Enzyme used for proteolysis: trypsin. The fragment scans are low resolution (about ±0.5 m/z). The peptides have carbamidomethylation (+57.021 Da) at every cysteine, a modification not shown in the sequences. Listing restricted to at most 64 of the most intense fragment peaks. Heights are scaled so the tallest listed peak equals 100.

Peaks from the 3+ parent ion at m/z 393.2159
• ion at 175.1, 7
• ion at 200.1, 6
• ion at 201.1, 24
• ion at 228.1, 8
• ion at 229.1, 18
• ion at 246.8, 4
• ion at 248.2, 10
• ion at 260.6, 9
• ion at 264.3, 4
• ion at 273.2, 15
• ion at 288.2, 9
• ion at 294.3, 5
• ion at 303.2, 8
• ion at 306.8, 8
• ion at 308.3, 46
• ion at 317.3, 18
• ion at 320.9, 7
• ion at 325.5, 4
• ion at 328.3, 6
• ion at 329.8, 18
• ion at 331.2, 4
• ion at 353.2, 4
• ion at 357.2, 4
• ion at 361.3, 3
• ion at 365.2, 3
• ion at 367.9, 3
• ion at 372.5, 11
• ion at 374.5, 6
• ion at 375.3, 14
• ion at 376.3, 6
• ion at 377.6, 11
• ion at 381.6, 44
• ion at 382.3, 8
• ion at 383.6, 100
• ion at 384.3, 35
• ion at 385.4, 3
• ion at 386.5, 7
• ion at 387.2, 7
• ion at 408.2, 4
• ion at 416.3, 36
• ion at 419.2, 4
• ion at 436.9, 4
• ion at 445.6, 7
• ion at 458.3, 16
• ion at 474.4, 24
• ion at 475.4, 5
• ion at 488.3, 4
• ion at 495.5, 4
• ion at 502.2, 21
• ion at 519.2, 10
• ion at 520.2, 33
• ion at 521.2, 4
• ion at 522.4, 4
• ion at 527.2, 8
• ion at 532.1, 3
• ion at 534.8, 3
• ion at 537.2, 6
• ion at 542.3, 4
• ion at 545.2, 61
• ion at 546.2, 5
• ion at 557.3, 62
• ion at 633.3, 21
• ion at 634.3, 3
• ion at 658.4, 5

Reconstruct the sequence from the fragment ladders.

The precursor at m/z 393.2159, charge 3+, has a neutral mass of 1176.626 Da.

Reading the y ions from the C-terminus, with water plus a proton (19.018) as the start:
y1 175.1: +156.1 = R
y2 288.2: +113.1 = L/I
y3 416.3: +128.1 = K/Q
y4 545.2: +128.9 = E
y5 658.4: +113.2 = L/I
Gap from the last y ion to MH+: 519.2 = an unassigned stretch

b-ion series, N-terminus onward, starting at 1.007 (a proton):
b ion 419.2: +418.2 = an unassigned stretch
b ion 520.2: +101.0 = T
b ion 633.3: +113.1 = L/I

From these steps alone: [418.2 Da]TLE(K/Q)LR. Read L as L or I.

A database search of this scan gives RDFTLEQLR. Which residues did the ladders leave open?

The gap of 418.2 is RDF, calculated 418.196.
Calculated mass 1176.625 Da; observed 1176.626 Da.

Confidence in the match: firm
Matched peaks:
y1	175.1
y2	288.2
y3	416.3
y4	545.2
y4^2	273.2
y5	658.4
y5^2	329.8
b3	419.2
b4	520.2
b4^2	260.6
b5	633.3
b5^2	317.3
b6^2	381.6
y4-H2O	527.2
b5-H2O^2	308.3
b4 iso1	521.2
y4 iso1	546.2
b5 iso1	634.3